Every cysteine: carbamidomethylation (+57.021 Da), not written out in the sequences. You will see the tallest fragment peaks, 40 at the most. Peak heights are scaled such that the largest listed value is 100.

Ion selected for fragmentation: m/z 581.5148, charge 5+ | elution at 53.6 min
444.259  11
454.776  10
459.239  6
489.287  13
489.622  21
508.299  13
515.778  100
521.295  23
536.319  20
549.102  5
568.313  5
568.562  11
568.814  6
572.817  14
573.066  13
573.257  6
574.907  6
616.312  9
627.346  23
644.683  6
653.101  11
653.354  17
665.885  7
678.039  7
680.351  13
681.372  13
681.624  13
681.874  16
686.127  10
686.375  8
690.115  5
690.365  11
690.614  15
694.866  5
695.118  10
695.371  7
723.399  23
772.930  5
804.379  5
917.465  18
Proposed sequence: KQVMEEKVTATNVDIARVAPKYHLY
Probability correct: 0.90
Molecular formula: C130H211N35O38S
Mass error: +0.0 ppm
Intensity explained: 15%
From protein: Proteasome subunit alpha type (CHLRE_17g724350v5, A8J6K9)
Location: 205-229
Ions assigned:
444.259  11 y11^3
454.776  10 ?
459.239  6 ?
489.287  13 ?
489.622  21 ?
508.299  13 ?
515.778  100 ?
521.295  23 ?
536.319  20 ?
549.102  5 ?
568.313  5 ?
568.562  11 ?
568.814  6 ?
572.817  14 ?
573.066  13 ?
573.257  6 ?
574.907  6 ?
616.312  9 b5
627.346  23 ?
644.683  6 y17^3
653.101  11 ?
653.354  17 ?
665.885  7 y11^2
678.039  7 ?
680.351  13 b12^2
681.372  13 ?
681.624  13 ?
681.874  16 ?
686.127  10 ?
686.375  8 ?
690.115  5 ?
690.365  11 ?
690.614  15 ?
694.866  5 ?
695.118  10 ?
695.371  7 b19^3
723.399  23 y12^2
772.930  5 y13^2
804.379  5 ?
917.465  18 ?

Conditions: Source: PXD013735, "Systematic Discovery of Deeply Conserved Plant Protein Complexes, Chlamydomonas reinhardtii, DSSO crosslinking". The specimen is from Chlamydomonas reinhardtii. Recorded for this sample: run type: fraction series; strain: UTEX 90; material: whole-cell native extract; treatment: DSSO crosslinking (0.5 mM, 1 hour); extract: size exclusion chromatography fraction of native extract; fraction: SEC fraction 15. Protease: chymotrypsin. Setup: Orbitrap Fusion Lumos, CID.